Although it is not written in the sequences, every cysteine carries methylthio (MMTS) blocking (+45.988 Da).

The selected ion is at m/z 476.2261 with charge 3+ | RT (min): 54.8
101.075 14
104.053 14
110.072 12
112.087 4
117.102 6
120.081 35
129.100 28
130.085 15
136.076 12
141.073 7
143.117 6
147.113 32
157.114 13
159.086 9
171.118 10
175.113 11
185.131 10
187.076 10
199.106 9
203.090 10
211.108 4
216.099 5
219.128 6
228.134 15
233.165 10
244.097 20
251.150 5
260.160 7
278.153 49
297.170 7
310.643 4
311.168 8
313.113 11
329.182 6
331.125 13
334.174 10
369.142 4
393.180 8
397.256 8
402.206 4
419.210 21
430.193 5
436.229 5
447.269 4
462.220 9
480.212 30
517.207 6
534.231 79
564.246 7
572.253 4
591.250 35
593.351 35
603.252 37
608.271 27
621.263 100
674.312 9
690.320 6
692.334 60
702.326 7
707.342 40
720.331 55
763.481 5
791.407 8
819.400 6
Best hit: RFDDSVVQSDMK [firm]
Elemental formula: C59H95N17O22S
Calculated mass: 1425.6558 Da
Explained intensity: 65%
Protein: Heat shock cognate 71 kDa protein (HSPA8, O73885)
Location: 77-88
Species: Gallus gallus
Measured neutral mass: 1425.656 Da
Interpreted peaks: 147.113 y1, 278.153 y2, 393.180 y3, 480.212 y4, 608.271 y5, 707.342 y6, 534.231 b4, 621.263 b5, 720.331 b6, 819.400 b7, 130.085 y1-NH3, 591.250 y5-NH3, 517.207 b4-NH3, 603.252 b5-H2O, 702.326 b6-H2O, 692.334 a6, 791.407 a7, 216.099 internal QS, 228.134 internal VQ, 313.113 internal QSD-H2O, 331.125 internal QSD, 430.193 internal VQSD, 104.053 immonium M, 112.087 immonium R-NH3, 120.081 immonium F

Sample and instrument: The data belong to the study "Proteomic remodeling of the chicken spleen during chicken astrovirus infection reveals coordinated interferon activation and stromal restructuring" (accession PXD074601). The material is from Gallus gallus. Sample conditions: strain: specific-pathogen-free White Leghorn; material: spleen; time: 4 days post-infection. For digestion, trypsin was used. The mass spectrometer used for acquisition was Q Exactive.